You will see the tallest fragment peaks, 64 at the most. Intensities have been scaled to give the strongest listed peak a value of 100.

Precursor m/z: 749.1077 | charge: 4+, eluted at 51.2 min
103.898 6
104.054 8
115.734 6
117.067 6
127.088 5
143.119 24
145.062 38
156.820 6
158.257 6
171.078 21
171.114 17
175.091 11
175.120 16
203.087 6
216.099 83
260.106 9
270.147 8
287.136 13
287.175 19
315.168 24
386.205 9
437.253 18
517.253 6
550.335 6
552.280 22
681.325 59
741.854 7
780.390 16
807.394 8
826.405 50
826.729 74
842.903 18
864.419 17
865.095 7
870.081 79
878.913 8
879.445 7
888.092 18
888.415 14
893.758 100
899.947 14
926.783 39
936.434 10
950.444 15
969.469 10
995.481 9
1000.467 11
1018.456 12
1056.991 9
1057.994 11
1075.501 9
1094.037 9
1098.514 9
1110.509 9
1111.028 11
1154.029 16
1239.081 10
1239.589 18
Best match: SGAVAMGLSAINLYIGQAAGDNTVEDYVR with a calcium ion in place of two protons (+37.947 Da); the site is not settled [90%]
Measured neutral mass: 2992.402 Da
Explained peaks:
175.120: y1
437.253: y3
552.280: y4
681.325: y5
780.390: y6
995.481: y8
1018.456: y18++
1110.509: y20++
1154.029: y21++
1239.081: y23++
145.062: b2
216.099: b3
315.168: b4
386.205: b5
517.253: b6
864.419: y7-NH3
117.067: a2
287.175: a4
260.106: int. AMG
104.054: imm M
1239.589: y23++ isotope

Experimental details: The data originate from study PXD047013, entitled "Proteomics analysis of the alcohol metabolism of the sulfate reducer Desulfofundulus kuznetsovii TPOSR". Sampled organism(s): Desulfofundulus sp. TPOSR. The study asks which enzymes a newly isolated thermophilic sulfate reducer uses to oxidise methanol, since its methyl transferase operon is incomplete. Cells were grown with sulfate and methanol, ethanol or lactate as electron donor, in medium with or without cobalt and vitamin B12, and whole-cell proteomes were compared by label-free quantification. Experimental condition: strain: TPOSR (DSM 110707); genome: GCF_011393055.1; material: cells; treatment: lactate (20 mM) as electron donor; time: mid-exponential phase. Digestion of the proteins employed trypsin. The instrument in this experiment was Orbitrap Exploris 480; ions were fragmented by HCD.